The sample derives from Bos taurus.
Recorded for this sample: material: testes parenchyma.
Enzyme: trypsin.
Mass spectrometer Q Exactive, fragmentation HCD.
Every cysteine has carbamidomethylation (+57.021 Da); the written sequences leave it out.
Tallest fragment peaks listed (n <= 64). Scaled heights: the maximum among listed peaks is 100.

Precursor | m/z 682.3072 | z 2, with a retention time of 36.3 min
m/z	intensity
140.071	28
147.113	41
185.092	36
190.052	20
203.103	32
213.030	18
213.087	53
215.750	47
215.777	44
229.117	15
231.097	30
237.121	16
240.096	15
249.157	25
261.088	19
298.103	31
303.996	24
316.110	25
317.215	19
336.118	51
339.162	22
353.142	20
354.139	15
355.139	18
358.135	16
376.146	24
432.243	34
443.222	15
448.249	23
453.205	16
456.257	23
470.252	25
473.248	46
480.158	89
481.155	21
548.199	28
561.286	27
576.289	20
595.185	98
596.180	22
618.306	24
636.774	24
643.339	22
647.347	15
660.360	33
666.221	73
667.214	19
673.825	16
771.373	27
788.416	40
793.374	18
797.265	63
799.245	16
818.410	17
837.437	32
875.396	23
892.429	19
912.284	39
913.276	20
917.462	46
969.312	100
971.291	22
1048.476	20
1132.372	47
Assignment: EGEMEQVEN(+0.98)GLK (0.98)
Modified residues: deamidation on N9; Elemental formula: C55H90N14O24S; Theoretical neutral mass: 1362.5973 Da; Mass error: +1.9 ppm; Explained intensity: 18%; Backbone bonds with an ion: 8 of 11; Protein match: Plasma serine protease inhibitor (SERPINA5, Q9N2I2); Precursor neutral mass: 1362.600 Da; Order not shown by the fragments: E1-E3, G10-L11
Peak identities:
917.462: y8+
147.113: y1+
788.416: y7+
432.243: y4+
660.360: y6+
298.103: b3-H2O+
561.286: y5+
771.373: y7-NH3+
316.110: b3+
643.339: y6-NH3+
317.215: y3+